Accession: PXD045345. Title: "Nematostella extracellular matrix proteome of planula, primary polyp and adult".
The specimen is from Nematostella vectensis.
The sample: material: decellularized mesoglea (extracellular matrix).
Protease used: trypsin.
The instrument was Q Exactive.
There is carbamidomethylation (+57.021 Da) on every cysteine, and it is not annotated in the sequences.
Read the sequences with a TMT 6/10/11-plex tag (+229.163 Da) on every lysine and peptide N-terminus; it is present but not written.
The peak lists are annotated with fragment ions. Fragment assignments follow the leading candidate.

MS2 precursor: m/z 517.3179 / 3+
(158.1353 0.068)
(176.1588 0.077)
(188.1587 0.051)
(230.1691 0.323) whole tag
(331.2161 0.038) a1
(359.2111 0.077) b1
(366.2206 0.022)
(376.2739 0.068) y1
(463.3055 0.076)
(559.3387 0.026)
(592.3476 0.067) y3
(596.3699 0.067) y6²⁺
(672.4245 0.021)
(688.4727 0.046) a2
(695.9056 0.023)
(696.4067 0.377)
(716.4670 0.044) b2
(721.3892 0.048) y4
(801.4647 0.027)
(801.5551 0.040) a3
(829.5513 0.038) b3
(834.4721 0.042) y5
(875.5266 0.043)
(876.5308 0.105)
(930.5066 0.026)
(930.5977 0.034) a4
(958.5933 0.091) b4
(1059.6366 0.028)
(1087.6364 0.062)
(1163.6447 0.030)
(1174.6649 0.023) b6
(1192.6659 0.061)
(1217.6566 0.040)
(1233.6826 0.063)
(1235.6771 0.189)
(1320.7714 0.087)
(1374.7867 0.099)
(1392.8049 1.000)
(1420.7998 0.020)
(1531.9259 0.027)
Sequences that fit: {"EKLESEK": "uncertain, 45%", "EKIESEK": "uncertain, 45%"}
Observed mass: 1548.932 Da